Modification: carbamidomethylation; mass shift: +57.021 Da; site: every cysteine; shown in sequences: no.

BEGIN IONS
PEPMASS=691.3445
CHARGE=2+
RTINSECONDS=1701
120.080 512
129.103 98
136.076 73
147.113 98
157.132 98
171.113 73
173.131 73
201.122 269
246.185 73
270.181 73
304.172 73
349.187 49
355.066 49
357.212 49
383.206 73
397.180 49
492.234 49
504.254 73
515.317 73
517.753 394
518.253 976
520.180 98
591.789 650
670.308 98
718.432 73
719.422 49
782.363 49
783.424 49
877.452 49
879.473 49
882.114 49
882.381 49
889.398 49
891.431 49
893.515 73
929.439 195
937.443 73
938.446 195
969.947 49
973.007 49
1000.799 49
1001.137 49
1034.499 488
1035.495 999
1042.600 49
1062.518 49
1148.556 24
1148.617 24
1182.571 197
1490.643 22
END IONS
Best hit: SLFPCFDTPAVK - very high
Modifications: only the fixed ones
Theoretical neutral mass: 1380.6748 Da
Bonds covered: 6 of 11
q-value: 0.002
Order taken from the database: S1-L2, C5-D7, T8-A10
Peak annotations:
120.080: immonium F
129.103: y1-H2O
147.113: y1
173.131: a2
201.122: b2
246.185: y2
515.317: y5
517.753: y9^2+
937.443: y8
1034.499: y9

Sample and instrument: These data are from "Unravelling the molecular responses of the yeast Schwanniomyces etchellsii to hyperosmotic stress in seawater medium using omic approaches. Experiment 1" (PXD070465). Experimental condition: organism: Schwanniomyces etchellsii; strain: CECT 11406; material: yeast cells. Proteins were digested with trypsin. Spectra were acquired on TripleTOF 6600+.